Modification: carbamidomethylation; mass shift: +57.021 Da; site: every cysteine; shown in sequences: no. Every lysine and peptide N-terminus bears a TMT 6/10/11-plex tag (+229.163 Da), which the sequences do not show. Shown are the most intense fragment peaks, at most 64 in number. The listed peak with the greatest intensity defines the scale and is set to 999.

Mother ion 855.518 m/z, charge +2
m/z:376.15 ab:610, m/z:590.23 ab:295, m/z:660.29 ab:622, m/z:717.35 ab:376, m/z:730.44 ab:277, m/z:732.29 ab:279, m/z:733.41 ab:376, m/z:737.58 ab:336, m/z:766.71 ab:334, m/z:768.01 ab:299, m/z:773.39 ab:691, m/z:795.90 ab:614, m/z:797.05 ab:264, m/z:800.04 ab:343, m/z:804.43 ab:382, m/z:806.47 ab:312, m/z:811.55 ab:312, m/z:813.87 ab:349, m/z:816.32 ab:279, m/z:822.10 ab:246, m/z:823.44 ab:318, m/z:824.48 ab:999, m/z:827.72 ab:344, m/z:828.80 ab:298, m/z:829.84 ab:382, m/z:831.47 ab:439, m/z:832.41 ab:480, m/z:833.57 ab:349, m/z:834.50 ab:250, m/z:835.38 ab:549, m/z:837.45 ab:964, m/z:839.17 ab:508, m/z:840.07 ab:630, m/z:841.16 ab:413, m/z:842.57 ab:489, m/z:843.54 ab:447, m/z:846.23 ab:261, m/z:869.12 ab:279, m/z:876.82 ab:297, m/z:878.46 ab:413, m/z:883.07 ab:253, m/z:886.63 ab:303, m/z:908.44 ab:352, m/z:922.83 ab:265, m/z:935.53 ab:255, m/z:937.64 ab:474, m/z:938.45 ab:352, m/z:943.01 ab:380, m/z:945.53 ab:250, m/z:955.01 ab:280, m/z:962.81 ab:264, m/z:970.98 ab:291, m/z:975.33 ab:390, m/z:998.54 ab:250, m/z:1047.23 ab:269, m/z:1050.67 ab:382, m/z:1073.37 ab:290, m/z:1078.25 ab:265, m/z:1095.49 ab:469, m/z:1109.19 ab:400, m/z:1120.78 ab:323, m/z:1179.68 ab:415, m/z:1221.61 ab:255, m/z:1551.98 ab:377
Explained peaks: 376.15 y1 +K | 737.58 y4 +FTI | 824.48 y5 +S | 937.64 y6 +L | 1050.67 y7 +I | 1179.68 y8 +E | 660.29 b4 | 773.39 b5 +I | 886.63 b6 +L | 1221.61 b9 +SFT | 945.53 a7 | 590.23 y3 or y8²⁺ | 846.23 precursor-H2O²⁺ | 938.45 y6 M+1
Proposed peptides:
1) MGIEILSFTIK (99%)
PTMs: only the fixed ones; Elemental formula: C74[13C]8H138N14[15N]2O20S; Monoisotopic mass: 1709.0203 Da; Backbone bonds with an ion: 7 of 10; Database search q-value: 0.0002; Taxon: Homo sapiens

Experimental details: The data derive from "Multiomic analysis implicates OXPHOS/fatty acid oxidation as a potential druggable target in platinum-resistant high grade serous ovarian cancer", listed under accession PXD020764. Origin (species): Homo sapiens. The sample: material: cells; health: high grade serous ovarian cancer; extract: acetyl-lysine peptide enrichment (acetylome); multiplexed conditions: cell line pairs (platinum-sensitive and resistant), carboplatin 8 h, 24 h or vehicle, plus bridge channel. Protease: trypsin. The mass spectrometer used was Orbitrap Fusion, with CID as the fragmentation method. Low-resolution MS/MS; allow 0.5 m/z on fragment masses.